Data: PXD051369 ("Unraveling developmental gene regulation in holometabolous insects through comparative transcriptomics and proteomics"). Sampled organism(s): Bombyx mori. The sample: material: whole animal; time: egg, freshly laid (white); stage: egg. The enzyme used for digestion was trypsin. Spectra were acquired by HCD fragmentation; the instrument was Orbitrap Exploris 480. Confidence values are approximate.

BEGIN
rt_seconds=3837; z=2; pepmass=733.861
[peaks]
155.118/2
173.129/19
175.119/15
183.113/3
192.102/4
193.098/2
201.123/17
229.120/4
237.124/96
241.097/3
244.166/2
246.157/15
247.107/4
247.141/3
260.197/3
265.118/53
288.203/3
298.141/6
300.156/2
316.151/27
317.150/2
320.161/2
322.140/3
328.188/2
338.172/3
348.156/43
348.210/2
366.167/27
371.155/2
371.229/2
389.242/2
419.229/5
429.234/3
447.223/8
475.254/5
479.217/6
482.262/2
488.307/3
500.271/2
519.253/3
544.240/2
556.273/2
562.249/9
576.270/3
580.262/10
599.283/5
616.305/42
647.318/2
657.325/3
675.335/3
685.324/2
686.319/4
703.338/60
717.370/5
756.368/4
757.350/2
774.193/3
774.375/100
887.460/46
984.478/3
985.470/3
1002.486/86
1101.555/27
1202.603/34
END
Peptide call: TYTVDIASPSGEAR (prob. 99%)
Modifications: none | Calculated monoisotopic mass: 1465.7049 Da | Intensity explained: 91% | Bond coverage: 10 of 13 | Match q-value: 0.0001 | Neutral mass: 1465.707 Da | Stretches of unproven order: T1-Y2, S10-E12
Peak assignments: y8 at 774.375, a2 at 237.124, y10 at 1002.486, y7 at 703.338, b2 at 265.118, y9 at 887.460, b3-H2O at 348.156, y6 at 616.305, y12 at 1202.603, y11 at 1101.555, b3 at 366.167, int(TVD) at 316.151, int(TV-CO) at 173.129, int(TV) at 201.123, y2 at 246.157, y1 at 175.119, b5 at 580.262, b5-H2O at 562.249, b4-H2O at 447.223, int(TVD-H2O) at 298.141, int(YTVD) at 479.217, y6-NH3 at 599.283, y8-H2O at 756.368, int(DI) at 229.120, b2-H2O at 247.107, b6-H2O at 675.335, int(TV-H2O) at 183.113, int(TVDI) at 429.234, y5 at 519.253, a3 at 338.172, y10-H2O at 984.478, int(VDI) at 328.188, int(DIA) at 300.156, int(PSGE) at 371.155, y7-H2O at 685.324, y8-NH3 at 757.350